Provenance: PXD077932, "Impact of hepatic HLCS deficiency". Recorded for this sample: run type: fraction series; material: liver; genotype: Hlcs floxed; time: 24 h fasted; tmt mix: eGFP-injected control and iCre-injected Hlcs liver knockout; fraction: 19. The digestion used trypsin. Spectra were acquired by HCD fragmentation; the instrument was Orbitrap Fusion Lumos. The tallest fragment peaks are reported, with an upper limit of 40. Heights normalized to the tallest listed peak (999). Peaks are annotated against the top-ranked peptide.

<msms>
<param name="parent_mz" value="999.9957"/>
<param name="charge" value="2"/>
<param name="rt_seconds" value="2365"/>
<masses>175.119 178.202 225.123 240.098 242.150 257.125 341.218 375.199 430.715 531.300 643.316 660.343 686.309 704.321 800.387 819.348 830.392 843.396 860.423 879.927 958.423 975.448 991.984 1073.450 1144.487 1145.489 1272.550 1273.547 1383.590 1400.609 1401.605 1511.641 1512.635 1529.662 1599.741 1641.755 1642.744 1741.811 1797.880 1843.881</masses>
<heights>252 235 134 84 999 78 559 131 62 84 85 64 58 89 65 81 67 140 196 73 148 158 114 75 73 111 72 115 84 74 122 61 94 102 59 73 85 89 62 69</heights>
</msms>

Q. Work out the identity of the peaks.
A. 175.12 (y1 +R) | 375.20 (y3 +AE) | 531.30 (y4 +R) | 660.34 (y5 +E) | 860.42 (y7 +AE) | 975.45 (y8 +D) | 242.15 (b2 +IQ) | 341.22 (b3 +V) | 643.32 (y5-NH3) | 843.40 (y7-NH3) | 958.42 (y8-NH3) | 1073.45 (y9-NH3) | 1144.49 (y10-NH3) | 1272.55 (y11-NH3) | 1400.61 (y12-NH3) | 1641.76 (y14-NH3) | 225.12 (b2-NH3) | 257.13 (int QQ) | 1401.61 (y12-NH3 M+1)

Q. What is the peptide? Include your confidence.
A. IQVLQQQADDAEERAER - high

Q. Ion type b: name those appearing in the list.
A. b2 and b3.

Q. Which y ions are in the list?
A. y1, y3, y4, y5, y7 and y8.